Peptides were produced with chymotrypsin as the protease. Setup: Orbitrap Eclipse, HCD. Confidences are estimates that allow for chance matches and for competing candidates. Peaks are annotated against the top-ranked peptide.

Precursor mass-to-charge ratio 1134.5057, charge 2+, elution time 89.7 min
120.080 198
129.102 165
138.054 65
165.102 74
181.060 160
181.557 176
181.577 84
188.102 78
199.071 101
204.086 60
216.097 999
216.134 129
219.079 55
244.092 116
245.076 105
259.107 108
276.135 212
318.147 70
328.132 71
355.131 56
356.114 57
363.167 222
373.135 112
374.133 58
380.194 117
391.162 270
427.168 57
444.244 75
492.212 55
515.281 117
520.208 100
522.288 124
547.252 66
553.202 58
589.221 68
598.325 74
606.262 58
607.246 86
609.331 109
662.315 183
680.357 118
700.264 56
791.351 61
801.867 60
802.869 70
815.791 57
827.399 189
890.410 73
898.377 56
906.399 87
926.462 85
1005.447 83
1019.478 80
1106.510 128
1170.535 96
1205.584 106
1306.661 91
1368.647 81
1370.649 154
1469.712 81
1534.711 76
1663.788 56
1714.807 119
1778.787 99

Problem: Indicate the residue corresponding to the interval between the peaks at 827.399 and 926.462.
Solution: Between the peaks lies a gap of 99.063, matching valine (V), for which the residue mass is 99.068.

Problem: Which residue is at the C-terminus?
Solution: That is phenylalanine (F).

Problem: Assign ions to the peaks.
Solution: b2 at 216.10, int(FQD) at 391.16, b3 at 363.17, imm(F) at 120.08, y7 at 827.40, y12 at 1370.65, y4 at 522.29, y6 at 680.36, int(QDE) at 373.14, y5 at 609.33, b2-NH3 at 199.07, y10 at 1170.54, y8 at 926.46, y13-CH4SO at 1469.71, a2 at 188.10, int(SKEV) at 444.24, int(VM[Oxidation]A) at 318.15, b5-NH3 at 589.22, b5 at 606.26

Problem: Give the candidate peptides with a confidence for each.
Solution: SQFQDEYSLDEVM[Oxidation]ASKEVF
P(correct): 99%
Also possible: nothing close

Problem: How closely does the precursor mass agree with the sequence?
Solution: The theoretical value, m/z 1134.5043, yields a relative error of +1.3 ppm.

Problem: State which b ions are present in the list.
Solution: b2, b3 and b5.